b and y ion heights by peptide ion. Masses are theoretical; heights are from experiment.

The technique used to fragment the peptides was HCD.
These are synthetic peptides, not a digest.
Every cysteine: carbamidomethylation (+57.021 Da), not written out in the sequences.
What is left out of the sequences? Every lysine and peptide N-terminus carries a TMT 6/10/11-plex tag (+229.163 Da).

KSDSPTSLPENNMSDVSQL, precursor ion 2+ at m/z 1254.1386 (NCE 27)
260.160 3 y_2
347.193 5 y_3
446.261 1 y_4
587.428 10 b_1
648.320 3 y_6
674.460 3 b_2
686.398 2 b_9²⁺
750.919 6 b_10²⁺
779.360 3 y_7
789.487 56 b_3
807.941 5 b_11²⁺
864.962 17 b_12²⁺
876.519 13 b_4
893.403 3 y_8
930.482 23 b_13²⁺
973.998 16 b_14²⁺
1007.446 4 y_9
1031.512 100 b_15²⁺
1074.620 9 b_6
1081.046 65 b_16²⁺
1124.562 33 b_17²⁺
1161.652 17 b_7
1188.591 32 b_18²⁺
1233.542 56 y_11
1274.736 92 b_8
1346.626 4 y_12
1500.831 4 b_10
1718.790 4 y_16

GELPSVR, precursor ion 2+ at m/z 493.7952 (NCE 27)
175.119 100 y_1
274.187 4 y_2
287.192 5 b_1
416.234 50 b_2
458.272 14 y_4
529.318 55 b_3
571.356 32 y_5
626.371 3 b_4
700.399 4 y_6
713.403 41 b_5
812.472 32 b_6

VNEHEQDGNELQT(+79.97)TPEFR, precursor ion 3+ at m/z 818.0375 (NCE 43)
175.119 25 y_1
226.119 2 y_3²⁺
322.187 41 y_2
329.239 22 b_1
355.195 37 b_4²⁺
419.716 20 b_5²⁺
443.282 36 b_2
451.230 3 y_3
483.746 8 b_6²⁺
541.259 10 b_7²⁺
548.283 25 y_4
569.770 7 b_8²⁺
572.324 100 b_3
626.791 6 b_9²⁺
649.330 7 y_5
709.383 23 b_4
838.426 10 b_5

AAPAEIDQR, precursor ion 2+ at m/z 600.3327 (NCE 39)
175.119 12 y_1
301.207 23 b_1
303.178 100 y_2
372.244 31 b_2
531.289 4 y_4
540.334 7 b_4
669.377 21 b_5
782.461 4 b_6
828.421 8 y_7
897.488 22 b_7
899.458 7 y_8

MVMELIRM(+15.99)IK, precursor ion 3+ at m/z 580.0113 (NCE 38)
361.211 32 b_1
376.276 97 y_1
460.279 25 b_2
489.360 44 y_2
509.836 19 y_6²⁺
551.819 45 b_7²⁺
591.320 25 b_3
636.395 23 y_3
639.877 5 y_8²⁺
689.412 8 y_9²⁺
720.362 100 b_4
833.446 64 b_5
946.530 12 b_6
1362.751 7 b_9

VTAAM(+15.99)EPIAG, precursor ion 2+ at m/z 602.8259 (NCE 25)
147.076 3 y_2
329.239 1 b_1
357.213 20 y_4
486.256 2 y_5
501.323 4 b_3
572.361 13 b_4
719.396 20 b_5
848.439 100 b_6
1058.575 2 b_8

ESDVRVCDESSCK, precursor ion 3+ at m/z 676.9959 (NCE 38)
359.213 5 b_1
376.276 7 y_1
408.724 5 b_5²⁺
446.245 2 b_2
536.306 6 y_2
561.272 77 b_3
595.787 24 b_8²⁺
623.338 7 y_3
660.309 7 b_9²⁺
703.825 1 b_10²⁺
710.370 11 y_4
734.858 100 y_10²⁺
827.356 1 b_12²⁺
835.887 5 y_12²⁺
839.413 15 y_5
954.440 3 y_6
1114.471 3 y_7
1190.567 2 b_8
1213.539 2 y_8

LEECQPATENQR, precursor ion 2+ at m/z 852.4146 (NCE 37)
175.119 44 y_1
303.178 13 y_2
343.254 49 b_1
417.220 44 y_3
472.297 57 b_2
546.263 10 y_4
601.339 48 b_3
647.311 12 y_5
718.348 8 y_6
761.370 50 b_4
815.401 80 y_7
889.429 100 b_5
943.459 16 y_8
986.481 8 b_6
1057.519 23 b_7
1103.490 38 y_9
1158.566 11 b_8
1232.532 37 y_10
1287.609 12 b_9
1361.575 44 y_11
1401.652 7 b_10

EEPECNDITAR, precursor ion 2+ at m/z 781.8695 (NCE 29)
175.119 28 y_1
246.156 5 y_2
347.204 9 y_3
359.213 39 b_1
460.288 100 y_4
488.255 100 b_2
538.245 2 y_9²⁺
575.315 3 y_5
585.308 1 b_3
602.767 1 y_10²⁺
689.358 2 y_6
714.351 15 b_4
849.388 9 y_7
874.381 3 b_5
988.424 2 b_6
1075.484 32 y_9
1103.451 31 b_7
1204.526 7 y_10
1216.535 4 b_8
1317.583 2 b_9

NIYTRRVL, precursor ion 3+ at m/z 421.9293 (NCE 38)
132.102 6 y_1
231.170 2 y_2
272.190 2 y_4²⁺
322.714 2 y_5²⁺
344.213 100 b_1
387.271 7 y_3
404.245 6 y_6²⁺
439.258 6 b_5²⁺
457.297 57 b_2
460.787 3 y_7²⁺
517.309 2 b_6²⁺
620.361 4 b_3
721.408 1 b_4

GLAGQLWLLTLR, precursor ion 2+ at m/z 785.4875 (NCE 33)
175.119 90 y_1
287.192 49 b_1
288.203 12 y_2
389.251 29 y_3
400.276 64 b_2
471.313 46 b_3
502.335 50 y_4
528.334 17 b_4
615.419 77 y_5
656.393 48 b_5
769.477 100 b_6
801.498 27 y_6
914.582 15 y_7
955.556 68 b_7
1068.640 43 b_8
1099.662 52 y_9
1170.699 45 y_10
1181.724 24 b_9
1282.772 13 b_10
1283.783 19 y_11

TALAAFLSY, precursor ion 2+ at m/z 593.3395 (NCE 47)
182.081 22 y_1
269.113 8 y_2
331.218 12 b_1
402.255 33 b_2
515.339 57 b_3
586.376 100 b_4
657.413 63 b_5
804.482 6 b_6

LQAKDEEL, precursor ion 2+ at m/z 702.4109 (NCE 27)
343.254 22 b_1
450.308 11 b_4²⁺
471.313 11 b_2
507.821 100 b_5²⁺
531.287 2 y_7²⁺
542.350 5 b_3
572.342 42 b_6²⁺
636.864 61 b_7²⁺
862.472 3 y_5
933.509 7 y_6
1061.568 12 y_7